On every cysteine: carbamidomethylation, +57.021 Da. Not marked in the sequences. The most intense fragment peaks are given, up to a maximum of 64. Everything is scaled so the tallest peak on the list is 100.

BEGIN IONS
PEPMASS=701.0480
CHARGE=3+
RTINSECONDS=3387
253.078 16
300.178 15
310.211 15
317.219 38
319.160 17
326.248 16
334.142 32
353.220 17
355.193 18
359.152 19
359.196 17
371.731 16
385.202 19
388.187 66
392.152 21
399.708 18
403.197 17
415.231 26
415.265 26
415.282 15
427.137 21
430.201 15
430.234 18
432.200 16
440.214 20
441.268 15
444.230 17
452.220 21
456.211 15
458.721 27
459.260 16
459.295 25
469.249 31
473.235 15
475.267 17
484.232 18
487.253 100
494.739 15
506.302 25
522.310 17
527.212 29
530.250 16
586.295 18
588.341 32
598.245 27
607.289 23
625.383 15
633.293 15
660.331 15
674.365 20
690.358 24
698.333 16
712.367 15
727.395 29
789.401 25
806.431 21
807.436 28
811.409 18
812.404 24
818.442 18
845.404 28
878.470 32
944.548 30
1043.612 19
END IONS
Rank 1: SKGDVSAEAAAAVDKIEAALGK (probable)
PTMs: none | Elemental formula: C89H153N25O33 | Calculated monoisotopic mass: 2100.1063 Da | Intensity explained: 31% | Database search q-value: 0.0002 | Protein match: GST N-terminal domain-containing protein (LOC123448967, A0A8I6XR17) | Taxon: Hordeum vulgare | Observed mass: 2100.122 Da | Stretches of unproven order: S1-D4, S6-A9, K15-I16, L20-K22
What each peak is:
m/z 317.219: y3
m/z 388.187: b4
m/z 415.265: y8^2+
m/z 458.721: b10^2+
m/z 459.260: a5
m/z 459.295: y5
m/z 469.249: b5-18
m/z 487.253: b5
m/z 522.310: y10^2+
m/z 588.341: y6
m/z 845.404: b9
m/z 944.548: y9
m/z 1043.612: y10

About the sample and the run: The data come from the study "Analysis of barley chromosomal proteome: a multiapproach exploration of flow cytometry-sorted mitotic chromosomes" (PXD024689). The sample was taken from Hordeum vulgare. Experimental condition: strain: Morex. Digested with trypsin. MS instrument: maXis.